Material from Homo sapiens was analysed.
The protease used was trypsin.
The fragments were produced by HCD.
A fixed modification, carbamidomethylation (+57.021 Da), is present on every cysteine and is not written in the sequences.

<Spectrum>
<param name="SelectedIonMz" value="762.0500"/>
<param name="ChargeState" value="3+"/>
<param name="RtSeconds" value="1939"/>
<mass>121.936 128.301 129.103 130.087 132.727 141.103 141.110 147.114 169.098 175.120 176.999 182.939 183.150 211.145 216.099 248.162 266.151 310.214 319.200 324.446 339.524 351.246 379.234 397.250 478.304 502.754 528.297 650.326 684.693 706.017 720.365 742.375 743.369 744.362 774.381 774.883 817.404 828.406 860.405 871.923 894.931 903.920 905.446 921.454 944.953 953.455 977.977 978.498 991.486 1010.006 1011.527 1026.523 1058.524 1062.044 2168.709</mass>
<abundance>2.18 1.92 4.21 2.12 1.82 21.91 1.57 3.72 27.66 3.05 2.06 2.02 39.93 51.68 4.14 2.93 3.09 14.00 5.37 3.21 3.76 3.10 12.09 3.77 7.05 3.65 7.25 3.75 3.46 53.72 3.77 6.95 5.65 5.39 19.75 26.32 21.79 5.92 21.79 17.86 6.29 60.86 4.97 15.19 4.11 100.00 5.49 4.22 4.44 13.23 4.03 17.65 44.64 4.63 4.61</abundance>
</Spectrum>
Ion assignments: y1 (147.114), y2 (248.162), y3 (319.200), y8 (817.404), y14²⁺ (774.381), y16²⁺ (860.405), y17²⁺ (903.920), y18²⁺ (953.455), y19²⁺ (1010.006), y20²⁺ (1058.524), y20³⁺ (706.017), b2 (169.098), b3 (266.151), b4 (379.234), b5 (478.304), y1-H2O (129.103), y1-NH3 (130.087), y16-CH4SO²⁺ (828.406), y17-CH4SO²⁺ (871.923), y18-CH4SO²⁺ (921.454), y20-CH4SO²⁺ (1026.523), a2 (141.103), internal PL-CO (183.150), internal PL (211.145), internal PLV (310.214), y14²⁺+i (774.883)
Peptide call: PAPLVSGDLRENM[Oxidation]APANSEATK 99%
Mods: oxidation on M13 | Molecular formula: C95H158N28O35S | Theoretical neutral mass: 2283.1165 Da | Backbone bonds with an ion: 10 of 21 | From protein: Rab11 family-interacting protein 1 (RAB11FIP1, Q6WKZ4) | Location: 400-421 | Measured neutral mass: 2283.128 Da